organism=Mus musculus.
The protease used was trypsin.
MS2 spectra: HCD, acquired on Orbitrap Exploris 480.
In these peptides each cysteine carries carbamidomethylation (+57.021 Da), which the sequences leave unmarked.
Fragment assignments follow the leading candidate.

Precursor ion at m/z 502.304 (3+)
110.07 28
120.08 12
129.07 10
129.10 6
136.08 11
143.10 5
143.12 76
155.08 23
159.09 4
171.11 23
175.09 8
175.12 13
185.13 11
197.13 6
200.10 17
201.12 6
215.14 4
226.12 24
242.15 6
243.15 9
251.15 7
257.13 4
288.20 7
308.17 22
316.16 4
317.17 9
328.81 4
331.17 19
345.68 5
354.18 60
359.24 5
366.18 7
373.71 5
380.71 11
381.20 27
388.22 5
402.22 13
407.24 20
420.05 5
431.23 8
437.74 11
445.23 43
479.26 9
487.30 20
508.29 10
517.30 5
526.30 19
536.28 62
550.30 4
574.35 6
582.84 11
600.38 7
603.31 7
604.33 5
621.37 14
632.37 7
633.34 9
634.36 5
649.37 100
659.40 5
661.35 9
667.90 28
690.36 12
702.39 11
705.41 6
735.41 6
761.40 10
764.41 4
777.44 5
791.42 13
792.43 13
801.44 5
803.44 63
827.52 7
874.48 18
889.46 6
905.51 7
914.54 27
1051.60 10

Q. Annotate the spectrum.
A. y1 +R = 175.12; y2 +L = 288.20; y3 +A = 359.24; y4 +Q = 487.30; y5 +L = 600.38; y7 +NL = 827.52; y8 +S = 914.54; y9 +H = 1051.60; y9²⁺ = 526.30; y10²⁺ +L = 582.84; y11²⁺ +V = 632.37; y12²⁺ +A = 667.90; b2 +GI = 171.11; b3 +A = 242.15; b8 = 792.43; b9 +L = 905.51; y9-H2O²⁺ = 517.30; y12-NH3²⁺ = 659.40; a2 = 143.12; imm. H = 110.07

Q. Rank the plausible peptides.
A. GIAVLHSNLLQALR [99%]